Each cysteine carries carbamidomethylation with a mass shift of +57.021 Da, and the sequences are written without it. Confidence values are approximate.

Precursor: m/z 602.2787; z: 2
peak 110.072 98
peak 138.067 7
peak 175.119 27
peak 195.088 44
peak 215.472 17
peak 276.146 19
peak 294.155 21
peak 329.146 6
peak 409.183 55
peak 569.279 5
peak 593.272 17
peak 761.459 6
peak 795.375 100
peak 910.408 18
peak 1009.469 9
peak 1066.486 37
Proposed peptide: HGVDPEEAGHR
ID confidence: high
Modifications: none
Formula: C49H74N18O18
Precursor error: -0.0 ppm
Backbone bonds with an ion: 6 of 10
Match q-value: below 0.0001
Source protein: Clp-family ATP-binding protease (FRAAL4431, Q0RHF5)
Residues: 98-108
Order taken from the database: P5-E6, E7-H10
Peak assignments: 110.072 H immonium | 175.119 y1 | 195.088 b2 | 276.146 b3-H2O | 294.155 b3 | 409.183 b4 | 569.279 y5 | 593.272 precursor-H2O++ | 795.375 y7 | 910.408 y8 | 1009.469 y9 | 1066.486 y10

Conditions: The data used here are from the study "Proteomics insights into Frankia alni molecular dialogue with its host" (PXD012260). The sample under study is from Frankia alni ACN14a. Conditions of this sample: strain: ACN14a. Peptides were produced with trypsin as the protease. Instrument for these spectra: Q Exactive.